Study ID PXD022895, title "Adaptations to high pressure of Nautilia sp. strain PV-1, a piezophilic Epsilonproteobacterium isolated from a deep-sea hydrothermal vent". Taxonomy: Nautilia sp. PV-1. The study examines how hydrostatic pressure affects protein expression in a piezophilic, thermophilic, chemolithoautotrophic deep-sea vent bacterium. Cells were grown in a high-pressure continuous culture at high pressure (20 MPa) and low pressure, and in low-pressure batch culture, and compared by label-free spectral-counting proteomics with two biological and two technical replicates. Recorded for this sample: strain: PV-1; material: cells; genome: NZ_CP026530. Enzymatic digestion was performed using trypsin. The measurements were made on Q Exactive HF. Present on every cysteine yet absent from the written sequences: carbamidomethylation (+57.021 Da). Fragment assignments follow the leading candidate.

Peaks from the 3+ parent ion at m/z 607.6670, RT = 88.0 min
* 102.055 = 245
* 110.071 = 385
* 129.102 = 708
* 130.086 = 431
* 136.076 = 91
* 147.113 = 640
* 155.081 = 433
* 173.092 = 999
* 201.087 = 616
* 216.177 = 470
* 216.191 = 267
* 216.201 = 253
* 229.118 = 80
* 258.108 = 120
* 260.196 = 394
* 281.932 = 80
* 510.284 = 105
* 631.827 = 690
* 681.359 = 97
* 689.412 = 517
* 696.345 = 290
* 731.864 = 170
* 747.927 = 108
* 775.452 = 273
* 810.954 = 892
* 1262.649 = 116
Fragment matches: 147.113: y1 +K, 260.196: y2 +L, 775.452: y7, 689.412: y12 2+, 810.954: y15 2+ +GAD, 201.087: b2 +AE, 258.108: b3 +G, 731.864: b14 2+, 129.102: y1-H2O, 130.086: y1-NH3, 173.092: a2, 229.118: int LD, 102.055: immonium E, 110.071: immonium H
Interpretation: AEGADVRPLHSTLDVLK
ID confidence: good
Other possibilities: n/a
Share of listed intensity explained: 68%; Bond coverage: 7 of 16; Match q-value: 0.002; Order taken from the database: A1-E2, A4-D5, V6-H10, S11-D14